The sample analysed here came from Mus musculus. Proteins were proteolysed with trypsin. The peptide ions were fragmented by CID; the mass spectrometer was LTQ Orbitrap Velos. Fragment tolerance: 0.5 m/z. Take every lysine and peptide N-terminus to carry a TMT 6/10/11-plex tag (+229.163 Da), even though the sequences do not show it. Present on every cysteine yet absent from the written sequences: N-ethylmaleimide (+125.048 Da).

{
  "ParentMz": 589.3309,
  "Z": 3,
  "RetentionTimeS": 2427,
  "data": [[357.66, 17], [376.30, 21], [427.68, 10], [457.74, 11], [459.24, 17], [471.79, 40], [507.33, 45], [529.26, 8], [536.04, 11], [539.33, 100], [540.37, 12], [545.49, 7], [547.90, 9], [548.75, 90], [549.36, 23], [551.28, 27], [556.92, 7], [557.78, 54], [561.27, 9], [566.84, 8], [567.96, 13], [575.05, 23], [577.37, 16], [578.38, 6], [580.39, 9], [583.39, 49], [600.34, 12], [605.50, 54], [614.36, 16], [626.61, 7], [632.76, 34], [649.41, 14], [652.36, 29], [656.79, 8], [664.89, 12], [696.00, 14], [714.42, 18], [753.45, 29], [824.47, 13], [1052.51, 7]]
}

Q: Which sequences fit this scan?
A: {"TFVHCATIYK": "secure, 99%"}

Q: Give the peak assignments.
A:
ion	m/z
b4²⁺	357.66
y1	376.30
b5²⁺	471.79
b6²⁺	507.33
y2	539.33
y2 iso1	540.37
b7-H2O²⁺	548.75
a3	549.36
b7²⁺	557.78
b3	577.37
b3 iso1	578.38
prec-H2O³⁺	583.39
b8-H2O²⁺	605.50
b8²⁺	614.36
y3	652.36
b9²⁺	696.00
b4	714.42
y4	753.45
y5	824.47
y6	1052.51